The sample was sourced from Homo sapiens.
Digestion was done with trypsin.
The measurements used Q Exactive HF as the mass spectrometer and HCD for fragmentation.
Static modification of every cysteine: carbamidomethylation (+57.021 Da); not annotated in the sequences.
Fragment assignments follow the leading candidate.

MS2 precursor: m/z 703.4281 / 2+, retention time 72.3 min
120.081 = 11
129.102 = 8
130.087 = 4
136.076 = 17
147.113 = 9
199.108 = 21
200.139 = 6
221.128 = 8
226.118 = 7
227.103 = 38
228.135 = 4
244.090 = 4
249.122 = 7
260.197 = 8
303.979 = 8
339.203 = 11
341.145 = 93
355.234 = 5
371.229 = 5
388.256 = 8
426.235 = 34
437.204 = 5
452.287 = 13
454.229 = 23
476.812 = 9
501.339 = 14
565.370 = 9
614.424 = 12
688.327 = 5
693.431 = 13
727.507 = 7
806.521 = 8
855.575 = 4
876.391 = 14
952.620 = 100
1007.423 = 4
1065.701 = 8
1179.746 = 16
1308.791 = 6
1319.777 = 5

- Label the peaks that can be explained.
  m/z 147.113: y1 +K
m/z 260.197: y2 +L
m/z 388.256: y3 +Q
m/z 501.339: y4 +L
m/z 614.424: y5 +L
m/z 727.507: y6 +I
m/z 952.620: y8 +PQ
m/z 476.812: y8(2+)
m/z 1065.701: y9 +L
m/z 1179.746: y10 +N
m/z 1308.791: y11 +E
m/z 227.103: b2 +PE
m/z 341.145: b3 +N
m/z 454.229: b4 +L
m/z 129.102: y1-H2O
m/z 130.087: y1-NH3
m/z 371.229: y3-NH3
m/z 437.204: b4-NH3
m/z 199.108: a2
m/z 426.235: a4
m/z 200.139: int(NL-CO)
m/z 226.118: int(PQ)
m/z 228.135: int(NL)
m/z 244.090: int(EN)
m/z 339.203: int(LPQ)
m/z 355.234: int(QIL)
m/z 452.287: int(LPQI)
m/z 565.370: int(PQILL)
m/z 693.431: int(PQILLQ)

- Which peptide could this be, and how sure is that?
  PENLPQILLQLK [near certain]

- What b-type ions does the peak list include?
  b2, b3 and b4.